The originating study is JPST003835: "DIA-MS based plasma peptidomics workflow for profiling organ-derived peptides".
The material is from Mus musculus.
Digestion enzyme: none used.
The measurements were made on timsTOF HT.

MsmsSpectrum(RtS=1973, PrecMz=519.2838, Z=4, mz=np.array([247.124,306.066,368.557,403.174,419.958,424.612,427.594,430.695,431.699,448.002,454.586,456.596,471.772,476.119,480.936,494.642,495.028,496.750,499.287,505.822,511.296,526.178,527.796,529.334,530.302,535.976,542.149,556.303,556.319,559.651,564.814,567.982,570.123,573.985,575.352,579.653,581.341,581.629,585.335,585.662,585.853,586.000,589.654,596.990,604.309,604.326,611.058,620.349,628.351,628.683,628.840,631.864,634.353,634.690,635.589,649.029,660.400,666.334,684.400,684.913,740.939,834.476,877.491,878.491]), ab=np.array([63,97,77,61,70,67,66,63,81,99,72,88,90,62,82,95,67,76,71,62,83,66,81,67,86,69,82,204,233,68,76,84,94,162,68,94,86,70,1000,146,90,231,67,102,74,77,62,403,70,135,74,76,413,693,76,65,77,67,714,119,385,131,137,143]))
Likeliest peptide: [+42.0106]-MFSWLKKGGARGQRPEAI
Assignment confidence: high, 99%
Mods: acetylation on the N-terminus
Monoisotopic mass: 2073.0942 Da
Intensity explained: 50%
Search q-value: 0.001
Precursor neutral mass: 2073.106 Da
Order not shown by the fragments: A10-Q13, R14-I18
Ion assignments: y13^3 456.596, y9^2 499.287, y10^2 527.796, y11^2 556.303, y15^3 556.319, y5 585.335, y12^2 620.349, y17^3 634.353, y17^3 13C 634.690, y13^2 684.400, y14^2 740.939, y16^2 877.491